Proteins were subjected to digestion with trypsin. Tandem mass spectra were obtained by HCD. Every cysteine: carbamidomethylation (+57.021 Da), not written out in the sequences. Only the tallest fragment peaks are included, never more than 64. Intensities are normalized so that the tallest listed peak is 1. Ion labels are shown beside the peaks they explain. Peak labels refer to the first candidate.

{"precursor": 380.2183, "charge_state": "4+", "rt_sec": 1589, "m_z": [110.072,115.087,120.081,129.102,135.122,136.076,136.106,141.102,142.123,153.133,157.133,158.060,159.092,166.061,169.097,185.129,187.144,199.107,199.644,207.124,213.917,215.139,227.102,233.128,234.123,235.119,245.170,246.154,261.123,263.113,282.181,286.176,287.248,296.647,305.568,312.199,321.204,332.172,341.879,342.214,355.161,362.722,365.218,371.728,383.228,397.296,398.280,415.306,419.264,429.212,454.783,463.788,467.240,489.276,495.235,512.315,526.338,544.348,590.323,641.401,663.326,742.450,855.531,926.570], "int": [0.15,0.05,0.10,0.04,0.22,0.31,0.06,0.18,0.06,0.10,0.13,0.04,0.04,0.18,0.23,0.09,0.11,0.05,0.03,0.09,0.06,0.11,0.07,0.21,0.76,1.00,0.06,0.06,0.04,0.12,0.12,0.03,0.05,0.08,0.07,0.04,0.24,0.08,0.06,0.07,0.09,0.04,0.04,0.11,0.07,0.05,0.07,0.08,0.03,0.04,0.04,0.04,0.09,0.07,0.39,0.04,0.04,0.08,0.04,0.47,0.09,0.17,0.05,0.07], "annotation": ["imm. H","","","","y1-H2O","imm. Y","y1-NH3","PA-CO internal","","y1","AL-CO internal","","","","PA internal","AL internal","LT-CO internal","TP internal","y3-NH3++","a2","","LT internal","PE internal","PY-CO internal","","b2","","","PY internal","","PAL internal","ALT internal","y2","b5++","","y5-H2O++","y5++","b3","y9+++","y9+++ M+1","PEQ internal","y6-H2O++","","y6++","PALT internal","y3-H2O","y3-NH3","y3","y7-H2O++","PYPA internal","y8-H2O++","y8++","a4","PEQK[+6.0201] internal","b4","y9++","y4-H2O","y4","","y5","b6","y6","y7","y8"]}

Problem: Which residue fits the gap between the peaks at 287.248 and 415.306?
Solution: They sit 128.058 apart, and that matches glutamine (Q) (residue mass 128.059).

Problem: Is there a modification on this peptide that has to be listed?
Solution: Yes, it bears a heavy SILAC label on K12 and a heavy SILAC label on K13.

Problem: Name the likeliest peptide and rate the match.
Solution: PHPYPALTPEQK[+6.0201]K[+6.0201] (prob. 99%)

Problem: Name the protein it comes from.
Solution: Fructose-bisphosphate aldolase A (Aldoa, P05064), residues 2 to 14.